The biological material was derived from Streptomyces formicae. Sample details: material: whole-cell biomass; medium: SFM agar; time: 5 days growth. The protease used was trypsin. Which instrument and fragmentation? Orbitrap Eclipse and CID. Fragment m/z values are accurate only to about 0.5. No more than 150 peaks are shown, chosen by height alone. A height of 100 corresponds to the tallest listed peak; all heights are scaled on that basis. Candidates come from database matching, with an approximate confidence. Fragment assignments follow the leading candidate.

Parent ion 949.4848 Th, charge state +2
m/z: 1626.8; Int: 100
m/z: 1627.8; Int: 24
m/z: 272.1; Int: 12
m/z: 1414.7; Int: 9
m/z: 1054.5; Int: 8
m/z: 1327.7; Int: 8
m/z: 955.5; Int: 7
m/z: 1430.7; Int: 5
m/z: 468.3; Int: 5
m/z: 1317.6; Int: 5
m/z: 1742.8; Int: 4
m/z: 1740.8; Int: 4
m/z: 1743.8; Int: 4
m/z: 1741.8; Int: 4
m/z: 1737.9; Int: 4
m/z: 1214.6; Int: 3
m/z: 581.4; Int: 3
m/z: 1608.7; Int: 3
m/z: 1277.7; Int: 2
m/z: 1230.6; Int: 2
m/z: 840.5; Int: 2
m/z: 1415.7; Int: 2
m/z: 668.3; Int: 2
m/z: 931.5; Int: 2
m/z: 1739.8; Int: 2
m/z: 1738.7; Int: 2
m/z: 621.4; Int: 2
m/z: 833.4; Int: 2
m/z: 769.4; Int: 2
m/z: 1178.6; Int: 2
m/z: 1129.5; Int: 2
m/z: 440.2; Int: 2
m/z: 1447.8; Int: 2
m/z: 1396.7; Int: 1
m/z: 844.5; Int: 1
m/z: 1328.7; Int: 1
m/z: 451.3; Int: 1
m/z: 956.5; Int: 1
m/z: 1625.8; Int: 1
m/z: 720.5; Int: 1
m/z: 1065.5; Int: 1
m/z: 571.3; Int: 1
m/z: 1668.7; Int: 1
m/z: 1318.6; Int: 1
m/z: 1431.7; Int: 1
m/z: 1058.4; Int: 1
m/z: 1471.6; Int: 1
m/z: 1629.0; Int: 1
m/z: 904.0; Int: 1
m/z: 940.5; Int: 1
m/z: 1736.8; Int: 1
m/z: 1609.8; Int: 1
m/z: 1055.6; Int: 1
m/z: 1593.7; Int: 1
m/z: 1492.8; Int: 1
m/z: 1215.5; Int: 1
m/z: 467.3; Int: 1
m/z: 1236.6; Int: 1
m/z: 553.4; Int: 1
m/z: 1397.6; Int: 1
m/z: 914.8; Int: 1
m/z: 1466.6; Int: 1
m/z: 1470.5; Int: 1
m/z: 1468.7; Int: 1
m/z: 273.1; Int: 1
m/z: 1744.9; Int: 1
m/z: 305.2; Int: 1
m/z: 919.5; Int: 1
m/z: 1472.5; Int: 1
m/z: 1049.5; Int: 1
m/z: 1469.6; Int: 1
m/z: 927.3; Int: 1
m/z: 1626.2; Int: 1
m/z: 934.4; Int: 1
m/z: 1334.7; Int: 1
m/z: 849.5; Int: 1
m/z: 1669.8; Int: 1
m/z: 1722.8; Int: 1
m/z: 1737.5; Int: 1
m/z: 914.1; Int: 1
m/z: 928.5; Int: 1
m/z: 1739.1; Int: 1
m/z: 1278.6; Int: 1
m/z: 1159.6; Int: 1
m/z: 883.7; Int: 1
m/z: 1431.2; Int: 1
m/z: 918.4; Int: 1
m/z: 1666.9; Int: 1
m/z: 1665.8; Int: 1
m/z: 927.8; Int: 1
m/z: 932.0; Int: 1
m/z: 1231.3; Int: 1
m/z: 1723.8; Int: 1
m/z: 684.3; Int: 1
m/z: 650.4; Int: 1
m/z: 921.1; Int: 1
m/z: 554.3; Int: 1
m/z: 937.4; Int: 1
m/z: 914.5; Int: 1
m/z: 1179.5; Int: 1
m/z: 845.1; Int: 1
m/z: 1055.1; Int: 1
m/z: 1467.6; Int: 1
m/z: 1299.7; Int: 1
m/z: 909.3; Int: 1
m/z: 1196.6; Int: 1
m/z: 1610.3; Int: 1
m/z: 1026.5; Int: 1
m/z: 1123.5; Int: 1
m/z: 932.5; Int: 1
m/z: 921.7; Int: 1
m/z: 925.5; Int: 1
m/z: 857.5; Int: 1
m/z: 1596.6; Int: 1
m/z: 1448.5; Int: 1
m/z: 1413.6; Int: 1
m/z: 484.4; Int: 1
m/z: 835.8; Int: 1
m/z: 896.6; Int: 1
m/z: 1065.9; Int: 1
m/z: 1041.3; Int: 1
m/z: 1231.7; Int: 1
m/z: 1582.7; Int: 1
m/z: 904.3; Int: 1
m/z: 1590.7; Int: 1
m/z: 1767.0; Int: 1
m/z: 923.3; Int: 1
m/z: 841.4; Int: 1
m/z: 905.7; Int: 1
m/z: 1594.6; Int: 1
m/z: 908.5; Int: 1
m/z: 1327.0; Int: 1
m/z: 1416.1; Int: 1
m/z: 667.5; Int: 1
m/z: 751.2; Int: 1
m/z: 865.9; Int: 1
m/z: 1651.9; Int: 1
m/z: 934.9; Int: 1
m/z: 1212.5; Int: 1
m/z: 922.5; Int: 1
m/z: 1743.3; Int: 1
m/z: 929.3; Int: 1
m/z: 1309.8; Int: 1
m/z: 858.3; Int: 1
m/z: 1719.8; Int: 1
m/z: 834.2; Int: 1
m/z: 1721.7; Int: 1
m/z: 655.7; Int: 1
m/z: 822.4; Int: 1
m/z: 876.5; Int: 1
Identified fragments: 272.1 y2 +PR, 1230.6 y11, 1317.6 y12 +S, 1430.7 y13 +L, 468.3 b1 +(+304.21)-Y, 581.4 b2 +L, 668.3 b3 +S, 840.5 b5 +TA, 955.5 b6 +D, 1054.5 b7 +V, 1214.6 b8 +C(+57.02), 1327.7 b9 +L, 1414.7 b10 +S, 1626.8 b12 +PD, 1608.7 b12-H2O, 841.4 b5 iso1, 956.5 b6 iso1, 1215.5 b8 iso1, 1318.6 y12 iso1, 1328.7 b9 iso1, 1415.7 b10 iso1, 1609.8 b12-H2O iso1, 1627.8 b12 iso1
Proposed sequence: (+304.21)-YLSTADVC(+57.02)LSPDPR
How sure: 99%
Modified residues: a TMTpro tag on the N-terminus and carbamidomethylation on C8; Elemental formula: C76[13C]7H133N19[15N]2O27S; Calculated mass: 1896.9576 Da; Mass error: -1.3 ppm; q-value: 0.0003; Protein: D-inositol 3-phosphate glycosyltransferase (KY5_0165c, A0A291Q0Y9); Taxon: Streptomyces formicae; Observed mass: 1896.955 Da